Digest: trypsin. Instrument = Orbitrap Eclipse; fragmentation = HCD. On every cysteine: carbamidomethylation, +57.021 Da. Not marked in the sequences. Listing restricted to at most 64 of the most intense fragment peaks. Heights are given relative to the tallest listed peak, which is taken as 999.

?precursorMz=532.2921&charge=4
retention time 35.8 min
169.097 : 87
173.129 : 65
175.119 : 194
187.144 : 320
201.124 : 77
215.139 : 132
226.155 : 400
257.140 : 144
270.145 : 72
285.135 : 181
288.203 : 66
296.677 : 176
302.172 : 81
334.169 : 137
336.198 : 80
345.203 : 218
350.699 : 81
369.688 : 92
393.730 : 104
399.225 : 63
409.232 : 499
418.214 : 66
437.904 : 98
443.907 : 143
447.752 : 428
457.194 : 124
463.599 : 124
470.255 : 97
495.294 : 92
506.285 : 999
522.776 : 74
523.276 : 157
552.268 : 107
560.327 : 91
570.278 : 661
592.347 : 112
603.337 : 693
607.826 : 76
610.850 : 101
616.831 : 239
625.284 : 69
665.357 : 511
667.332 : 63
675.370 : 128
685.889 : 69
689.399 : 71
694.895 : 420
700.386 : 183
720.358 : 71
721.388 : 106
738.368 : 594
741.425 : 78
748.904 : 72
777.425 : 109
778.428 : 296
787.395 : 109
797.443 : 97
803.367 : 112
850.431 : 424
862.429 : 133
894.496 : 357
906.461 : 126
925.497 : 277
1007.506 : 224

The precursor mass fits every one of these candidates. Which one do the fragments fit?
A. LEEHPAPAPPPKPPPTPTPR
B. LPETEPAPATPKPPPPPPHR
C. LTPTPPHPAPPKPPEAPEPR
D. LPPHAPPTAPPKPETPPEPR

Option B, LPETEPAPATPKPPPPPPHR.

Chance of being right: 90%
Other candidates: PLETEPAPATPKPPPPPPHR (10%)
Annotated peaks, taking the likeliest candidate: y4 = 506.29, y5 = 603.34, b5 = 570.28, b7 = 738.37, b13^2 = 665.36, y3 = 409.23, y8^2 = 447.75, y13^2 = 694.90, internal PK = 226.16, y8 = 894.50, b12^2 = 616.83, b10 = 1007.51, y1 = 175.12, y6 = 700.39, b9 = 906.46, internal PETE = 457.19, y13^3 = 463.60, internal PATPKP = 592.35, b5-H2O = 552.27, y11^2 = 610.85, y7 = 797.44, internal PATPK = 495.29, y10^2 = 560.33, internal PA = 169.10, y6^2 = 350.70, y5^2 = 302.17, b12-H2O^2 = 607.83, internal PAT = 270.15, b7-H2O = 720.36, y13-H2O^2 = 685.89, internal PETEPA = 625.28, y7^2 = 399.23, b6 = 667.33